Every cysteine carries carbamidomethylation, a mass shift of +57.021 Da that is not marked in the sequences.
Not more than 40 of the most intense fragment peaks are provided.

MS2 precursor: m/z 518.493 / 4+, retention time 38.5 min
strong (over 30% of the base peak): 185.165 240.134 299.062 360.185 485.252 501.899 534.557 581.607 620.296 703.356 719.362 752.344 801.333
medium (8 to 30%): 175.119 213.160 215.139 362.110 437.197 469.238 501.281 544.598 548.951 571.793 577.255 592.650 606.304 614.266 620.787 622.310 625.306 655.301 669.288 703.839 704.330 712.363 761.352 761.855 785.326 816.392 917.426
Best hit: VLEKPPS(+79.97)PKES(+79.97)PHFYR
Assignment confidence: very strong
Matched intensity: 46%; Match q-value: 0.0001; Precursor neutral mass: 2069.943 Da
Ion assignments: [(175.119, "y1"), (485.252, "y3"), (622.310, "y4"), (719.362, "y5"), (360.185, "y5^2+"), (801.333, "y12^2+"), (534.557, "y12^3+"), (577.255, "y13^3+"), (213.160, "b2"), (917.426, "y7-98"), (571.793, "y9-98^2+"), (752.344, "y12-98^2+"), (816.392, "y13-98^2+"), (185.165, "a2"), (362.110, "internal-PPS(+79.97)")]

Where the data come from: Sample species: Mus musculus. The sample: strain: C57; material: sensorimotor cortex homogenate; treatment: monomeric alpha-synuclein (control); time: 3 months post-injection; extract: phosphopeptide enrichment (PolyMAC). The sample was digested using trypsin. The peptide ions were fragmented by HCD; the mass spectrometer was Orbitrap Fusion Lumos.